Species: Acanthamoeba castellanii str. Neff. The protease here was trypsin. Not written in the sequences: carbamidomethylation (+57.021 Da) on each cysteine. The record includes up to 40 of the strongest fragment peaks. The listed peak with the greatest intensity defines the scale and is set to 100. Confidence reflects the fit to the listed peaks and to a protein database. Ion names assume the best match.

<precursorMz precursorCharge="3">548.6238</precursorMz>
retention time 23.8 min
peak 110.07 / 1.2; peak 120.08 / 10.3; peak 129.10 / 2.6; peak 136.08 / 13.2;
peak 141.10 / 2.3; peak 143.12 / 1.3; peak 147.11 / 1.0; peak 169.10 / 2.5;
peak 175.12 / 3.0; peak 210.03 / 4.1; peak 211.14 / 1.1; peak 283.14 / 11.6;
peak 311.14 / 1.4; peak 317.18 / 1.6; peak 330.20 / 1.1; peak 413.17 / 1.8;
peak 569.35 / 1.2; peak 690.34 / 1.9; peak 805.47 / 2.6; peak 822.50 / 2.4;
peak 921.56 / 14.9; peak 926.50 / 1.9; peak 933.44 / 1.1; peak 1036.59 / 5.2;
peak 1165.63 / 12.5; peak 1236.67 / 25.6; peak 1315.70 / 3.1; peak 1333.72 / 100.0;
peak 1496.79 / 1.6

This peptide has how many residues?
The peptide is 14 residues long.

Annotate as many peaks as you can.
immonium F = 120.08, immonium Y = 136.08, internal PA-CO = 141.10, internal PA = 169.10, y1 = 175.12, internal PI = 211.14, a2 = 283.14, b2 = 311.14, internal PAED = 413.17, y5 = 569.35, y7-NH3 = 805.47, y7 = 822.50, y8 = 921.56, y9 = 1036.59, y10 = 1165.63, y11 = 1236.67, y12 = 1333.72, y13 = 1496.79

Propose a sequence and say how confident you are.
- FYPAEDVPRPIPSR: 99%

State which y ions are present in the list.
y1, y5, y7, y8, y9, y10, y11, y12 and y13.